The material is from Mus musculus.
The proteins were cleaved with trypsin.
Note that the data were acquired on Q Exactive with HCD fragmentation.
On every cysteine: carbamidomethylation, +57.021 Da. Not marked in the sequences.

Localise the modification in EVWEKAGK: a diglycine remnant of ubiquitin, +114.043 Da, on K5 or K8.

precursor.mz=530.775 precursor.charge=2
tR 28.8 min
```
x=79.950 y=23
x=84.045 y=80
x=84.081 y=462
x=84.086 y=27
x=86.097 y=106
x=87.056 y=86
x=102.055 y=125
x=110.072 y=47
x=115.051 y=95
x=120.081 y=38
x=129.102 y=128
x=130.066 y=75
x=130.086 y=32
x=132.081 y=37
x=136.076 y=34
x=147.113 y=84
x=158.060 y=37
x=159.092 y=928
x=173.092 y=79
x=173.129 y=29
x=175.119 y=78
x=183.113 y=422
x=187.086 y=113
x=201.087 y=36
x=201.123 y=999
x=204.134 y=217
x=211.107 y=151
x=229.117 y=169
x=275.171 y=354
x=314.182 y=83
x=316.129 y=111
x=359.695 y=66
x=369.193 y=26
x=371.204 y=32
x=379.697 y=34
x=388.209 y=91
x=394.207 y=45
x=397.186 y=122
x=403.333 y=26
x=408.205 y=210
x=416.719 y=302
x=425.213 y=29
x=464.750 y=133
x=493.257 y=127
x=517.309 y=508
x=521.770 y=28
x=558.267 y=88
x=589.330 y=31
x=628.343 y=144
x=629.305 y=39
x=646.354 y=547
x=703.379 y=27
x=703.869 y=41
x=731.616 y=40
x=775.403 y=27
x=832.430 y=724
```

Modification site K5, peptide EVWEK(gg)AGK. Placement on K5 fits y1 at 147.113, y2 at 204.134 and y3 at 275.171; placement on K8 does not.

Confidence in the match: 0.99
Peak assignments:
y1	147.113
y2	204.134
y3	275.171
y4	517.309
y5	646.354
y6	832.430
y6^2	416.719
b2	229.117
y1-H2O	129.102
y1-NH3	130.086
y5-H2O	628.343
y6-NH3^2	408.205
b2-H2O	211.107
b3-H2O	397.186
a1	102.055
a2	201.123
parent-H2O^2	521.770
int. K(gg)A	314.182
int. WE	316.129
int. K(gg)AG	371.204
int. WEK(gg)	558.267
int. WEK(gg)A	629.305
immonium E-H2O	84.045
immonium K-NH3	84.081
immonium W	159.092